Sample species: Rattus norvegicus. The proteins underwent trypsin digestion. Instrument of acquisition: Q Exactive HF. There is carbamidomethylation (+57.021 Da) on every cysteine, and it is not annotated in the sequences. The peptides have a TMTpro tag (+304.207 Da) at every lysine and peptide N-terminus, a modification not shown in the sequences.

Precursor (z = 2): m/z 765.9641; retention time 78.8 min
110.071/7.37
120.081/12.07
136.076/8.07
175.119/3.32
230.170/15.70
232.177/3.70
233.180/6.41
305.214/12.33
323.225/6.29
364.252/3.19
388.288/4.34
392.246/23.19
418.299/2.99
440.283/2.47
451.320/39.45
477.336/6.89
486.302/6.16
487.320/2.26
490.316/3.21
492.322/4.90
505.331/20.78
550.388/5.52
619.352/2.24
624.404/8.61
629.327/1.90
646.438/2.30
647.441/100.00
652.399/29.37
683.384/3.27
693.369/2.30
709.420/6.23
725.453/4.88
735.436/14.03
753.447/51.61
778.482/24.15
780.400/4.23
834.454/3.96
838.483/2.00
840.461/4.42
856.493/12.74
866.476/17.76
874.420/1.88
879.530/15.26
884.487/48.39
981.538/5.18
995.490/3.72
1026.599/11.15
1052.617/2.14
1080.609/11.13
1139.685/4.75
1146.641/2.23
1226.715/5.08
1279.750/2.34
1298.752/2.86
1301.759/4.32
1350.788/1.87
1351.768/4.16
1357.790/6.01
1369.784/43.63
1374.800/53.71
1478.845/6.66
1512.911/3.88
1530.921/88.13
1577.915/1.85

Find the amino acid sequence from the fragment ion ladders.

The precursor is at m/z 765.9641, its charge is 2+, and its neutral mass is 1529.914 Da.

y series (read from the C-terminus; start 19.018, water plus a proton):
y1 451.320: +432.302 = K(+304.21)
y2 550.388: +99.068 = V
y3 647.441: +97.053 = P
y4 778.482: +131.041 = M
y5 879.530: +101.048 = T
y6 1026.599: +147.069 = F
y7 1139.685: +113.086 = L/I
Mass difference, last y ion to MH+: 391.24 = S with the terminal +304.21

The b-ion series, read from the N-terminus, with a start of 1.007 (one proton):
b1 392.246: +391.239 = S with the terminal +304.21
b2 505.331: +113.085 = L/I
b3 652.399: +147.068 = F
b4 753.447: +101.048 = T
b5 884.487: +131.040 = M
b6 981.538: +97.051 = P
b7 1080.609: +99.071 = V
How far from the last b ion to MH+ minus water? 432.30 = K(+304.21)

For the matched peptide, SLFTMPVK, the calculated mass is 1529.914 Da. The masses do not tell L from I, so that choice is not read from the ladders.

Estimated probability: 99%
Peak annotations:
  120.081 imm F
  305.214 cleaved tag
  364.252 a1
  392.246 b1
  451.320 y1
  477.336 a2
  487.320 b2-H2O
  505.331 b2
  550.388 y2
  624.404 a3
  647.441 y3
  652.399 b3
  725.453 a4
  735.436 b4-H2O
  753.447 b4
  778.482 y4
  856.493 a5
  866.476 b5-H2O
  879.530 y5
  884.487 b5
  981.538 b6
  1026.599 y6
  1052.617 a7
  1080.609 b7
  1139.685 y7
  1530.921 p